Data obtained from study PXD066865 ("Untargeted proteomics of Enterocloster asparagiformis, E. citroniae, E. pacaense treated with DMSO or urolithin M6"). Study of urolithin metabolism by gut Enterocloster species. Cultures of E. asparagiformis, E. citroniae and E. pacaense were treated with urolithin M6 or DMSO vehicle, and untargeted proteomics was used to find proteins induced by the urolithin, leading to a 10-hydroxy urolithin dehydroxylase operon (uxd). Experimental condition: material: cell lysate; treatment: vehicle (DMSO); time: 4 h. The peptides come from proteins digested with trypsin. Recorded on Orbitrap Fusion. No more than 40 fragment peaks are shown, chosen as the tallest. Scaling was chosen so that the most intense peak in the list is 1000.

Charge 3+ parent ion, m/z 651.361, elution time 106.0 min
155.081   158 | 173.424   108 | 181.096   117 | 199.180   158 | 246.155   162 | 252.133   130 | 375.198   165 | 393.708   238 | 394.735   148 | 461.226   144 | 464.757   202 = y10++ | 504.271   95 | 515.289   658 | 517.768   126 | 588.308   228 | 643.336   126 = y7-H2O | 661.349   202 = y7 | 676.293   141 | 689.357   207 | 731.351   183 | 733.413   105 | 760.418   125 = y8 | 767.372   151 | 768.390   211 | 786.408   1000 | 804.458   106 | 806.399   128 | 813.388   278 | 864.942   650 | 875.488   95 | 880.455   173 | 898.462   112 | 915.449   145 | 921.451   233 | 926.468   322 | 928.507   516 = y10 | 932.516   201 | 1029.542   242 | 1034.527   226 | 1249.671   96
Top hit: QAVPLLTTEAPAVGTGIEGK
Confidence: 60%
Also possible: -
Further peaks fit a co-eluting peptide: EGIHTAFGIPGAAINPVYK [z=3] - y7 804.46, b8 813.39, b9 926.47, y9 932.52